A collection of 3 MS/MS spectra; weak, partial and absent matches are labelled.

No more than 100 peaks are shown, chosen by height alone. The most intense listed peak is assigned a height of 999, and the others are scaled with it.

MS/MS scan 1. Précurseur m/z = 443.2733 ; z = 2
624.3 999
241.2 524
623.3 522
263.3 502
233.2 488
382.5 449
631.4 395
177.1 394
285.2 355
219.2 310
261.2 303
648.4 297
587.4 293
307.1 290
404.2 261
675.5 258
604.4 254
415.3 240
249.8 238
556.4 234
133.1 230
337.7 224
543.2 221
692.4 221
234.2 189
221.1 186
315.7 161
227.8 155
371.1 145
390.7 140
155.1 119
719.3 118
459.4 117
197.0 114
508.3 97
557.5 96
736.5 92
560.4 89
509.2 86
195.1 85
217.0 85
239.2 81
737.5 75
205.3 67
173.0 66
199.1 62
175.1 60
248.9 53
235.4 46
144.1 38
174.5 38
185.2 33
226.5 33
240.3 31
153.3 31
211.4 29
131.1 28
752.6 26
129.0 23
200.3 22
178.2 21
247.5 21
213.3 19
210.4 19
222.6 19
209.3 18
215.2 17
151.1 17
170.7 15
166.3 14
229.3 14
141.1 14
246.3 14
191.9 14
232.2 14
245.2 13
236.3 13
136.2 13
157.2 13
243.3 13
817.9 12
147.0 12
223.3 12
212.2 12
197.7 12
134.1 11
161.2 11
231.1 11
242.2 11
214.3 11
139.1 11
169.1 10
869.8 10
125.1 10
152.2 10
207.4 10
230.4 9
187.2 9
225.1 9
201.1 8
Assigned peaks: none made
Leading candidate: unknown

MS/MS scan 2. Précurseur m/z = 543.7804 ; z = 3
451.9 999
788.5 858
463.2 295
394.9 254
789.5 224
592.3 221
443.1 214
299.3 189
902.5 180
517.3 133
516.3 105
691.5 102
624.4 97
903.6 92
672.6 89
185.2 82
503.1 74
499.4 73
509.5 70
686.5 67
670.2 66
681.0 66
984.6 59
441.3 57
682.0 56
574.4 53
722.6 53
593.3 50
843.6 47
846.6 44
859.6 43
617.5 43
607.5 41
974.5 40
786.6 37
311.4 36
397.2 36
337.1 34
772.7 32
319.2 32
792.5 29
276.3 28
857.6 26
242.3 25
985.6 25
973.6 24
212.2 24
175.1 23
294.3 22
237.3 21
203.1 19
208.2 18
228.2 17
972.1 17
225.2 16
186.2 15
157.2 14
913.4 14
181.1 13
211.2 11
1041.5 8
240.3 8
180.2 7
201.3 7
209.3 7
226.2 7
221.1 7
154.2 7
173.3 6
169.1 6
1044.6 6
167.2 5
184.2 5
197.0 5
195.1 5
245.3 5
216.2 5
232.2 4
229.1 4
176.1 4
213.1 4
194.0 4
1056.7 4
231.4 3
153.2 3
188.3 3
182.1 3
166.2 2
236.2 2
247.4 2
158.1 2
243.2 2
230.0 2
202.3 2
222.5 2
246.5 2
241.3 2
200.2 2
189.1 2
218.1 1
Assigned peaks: none made
Leading candidate: unidentified

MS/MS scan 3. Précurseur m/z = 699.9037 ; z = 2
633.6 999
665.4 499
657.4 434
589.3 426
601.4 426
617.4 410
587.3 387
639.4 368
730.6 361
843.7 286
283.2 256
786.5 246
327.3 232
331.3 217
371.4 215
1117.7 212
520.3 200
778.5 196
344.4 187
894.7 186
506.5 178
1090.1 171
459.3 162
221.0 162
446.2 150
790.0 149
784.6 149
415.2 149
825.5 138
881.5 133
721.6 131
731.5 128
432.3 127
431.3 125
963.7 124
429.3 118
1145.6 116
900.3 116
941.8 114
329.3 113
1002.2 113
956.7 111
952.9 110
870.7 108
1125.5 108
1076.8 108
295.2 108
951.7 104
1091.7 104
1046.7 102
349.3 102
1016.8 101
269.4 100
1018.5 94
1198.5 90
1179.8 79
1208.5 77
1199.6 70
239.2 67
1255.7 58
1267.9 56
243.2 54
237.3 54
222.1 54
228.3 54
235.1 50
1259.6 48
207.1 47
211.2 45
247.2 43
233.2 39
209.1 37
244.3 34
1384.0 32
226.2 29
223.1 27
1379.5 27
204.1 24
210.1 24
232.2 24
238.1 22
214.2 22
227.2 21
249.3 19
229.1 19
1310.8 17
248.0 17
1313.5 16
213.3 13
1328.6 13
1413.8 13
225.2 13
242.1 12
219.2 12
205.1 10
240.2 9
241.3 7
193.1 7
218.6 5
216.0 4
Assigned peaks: none made
Leading candidate: unknown

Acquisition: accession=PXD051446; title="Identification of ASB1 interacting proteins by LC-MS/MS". Biological source: Mus musculus. Enzyme: trypsin. Spectra from LTQ Orbitrap Velos. Fragments were measured at unit resolution, so match them within 0.5 m/z.